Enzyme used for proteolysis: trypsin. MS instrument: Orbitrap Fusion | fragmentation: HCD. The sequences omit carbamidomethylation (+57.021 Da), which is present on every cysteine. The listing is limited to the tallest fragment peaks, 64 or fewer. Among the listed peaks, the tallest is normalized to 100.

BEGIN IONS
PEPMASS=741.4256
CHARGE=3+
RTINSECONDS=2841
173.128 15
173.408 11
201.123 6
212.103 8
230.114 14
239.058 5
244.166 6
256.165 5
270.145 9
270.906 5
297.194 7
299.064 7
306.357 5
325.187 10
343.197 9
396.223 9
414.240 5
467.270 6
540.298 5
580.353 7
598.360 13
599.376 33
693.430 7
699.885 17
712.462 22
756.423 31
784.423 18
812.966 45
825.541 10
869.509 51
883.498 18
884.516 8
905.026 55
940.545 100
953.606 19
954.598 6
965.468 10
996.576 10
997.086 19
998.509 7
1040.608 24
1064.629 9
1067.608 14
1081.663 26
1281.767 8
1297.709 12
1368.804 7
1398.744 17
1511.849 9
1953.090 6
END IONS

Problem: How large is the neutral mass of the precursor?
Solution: 2221.255 Da, i.e. (m/z − 1.00728) × 3.

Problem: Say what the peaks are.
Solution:
* 940.545 = y18++
* 905.026 = y17++
* 869.509 = y16++
* 812.966 = y15++
* 756.423 = y14++
* 1040.608 = y20++
* 997.086 = y19++
* 784.423 = y7
* 883.498 = y8
* 699.885 = y13++
* 1398.744 = y13
* 173.128 = internal SI-CO
* 230.114 = b3
* 1067.608 = y10
* 598.360 = b7
* 1297.709 = y12
* 325.187 = b4-H2O
* 996.576 = y9
* 343.197 = b4
* 1511.849 = y14
* 396.223 = b5-H2O
* 212.103 = b3-H2O
* 580.353 = b7-H2O
* 693.430 = b8-H2O
* 467.270 = b6-H2O
* 244.166 = y2
* 201.123 = internal SI
* 414.240 = b5
* 256.165 = internal IAA

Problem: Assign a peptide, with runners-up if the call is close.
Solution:
* AASIAALLLTTEALVADKPEPK: secure

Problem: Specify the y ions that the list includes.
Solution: y2, y7, y8, y9, y10, y12, y13, y14, y15, y16, y17, y18, y19 and y20.